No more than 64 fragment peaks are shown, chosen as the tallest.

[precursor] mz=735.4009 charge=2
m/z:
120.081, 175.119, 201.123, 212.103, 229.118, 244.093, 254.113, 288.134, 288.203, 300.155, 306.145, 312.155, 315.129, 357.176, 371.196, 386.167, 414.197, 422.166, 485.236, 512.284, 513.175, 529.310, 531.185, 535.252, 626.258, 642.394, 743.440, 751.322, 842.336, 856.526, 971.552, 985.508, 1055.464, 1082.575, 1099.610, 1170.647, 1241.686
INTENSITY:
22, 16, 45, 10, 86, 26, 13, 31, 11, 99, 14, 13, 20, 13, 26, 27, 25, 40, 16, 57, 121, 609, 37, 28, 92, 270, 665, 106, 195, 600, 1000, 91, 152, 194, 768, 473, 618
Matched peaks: 175.119: y1 +R, 288.203: y2 +L, 529.310: y5 +PGS, 642.394: y6 +L, 743.440: y7 +T, 856.526: y8 +L, 971.552: y9 +N[+0.9840], 1099.610: y10 +Q, 1170.647: y11 +A, 1241.686: y12 +A, 229.118: b2 +VE, 300.155: b3 +A, 371.196: b4 +A, 512.284: y5-17, 1082.575: y10-17, 201.123: a2, 244.093: QN[+0.9840] internal, 315.129: AQN[+0.9840] internal, 357.176: QN[+0.9840]L internal, 386.167: AAQN[+0.9840] internal
Sequences that fit:
- VEAAQN[+0.9840]LTLPGSLR (near certain, 99%)
Monoisotopic mass: 1468.7886 Da | Precursor mass error: -0.9 ppm | Cleavages seen: 10 of 13 | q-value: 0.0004 | Taxon: Homo sapiens | Order taken from the database: V1-E2, P10-S12

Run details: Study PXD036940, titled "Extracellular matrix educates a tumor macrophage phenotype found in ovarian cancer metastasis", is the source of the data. The sample was sourced from Homo sapiens. Conditions of this sample: clinical group: ovarian cancer metastasis; extract: ECM enrichment, urea solubilization, trypsin digest. The proteins were cleaved with trypsin. What were the spectra measured on? Q Exactive.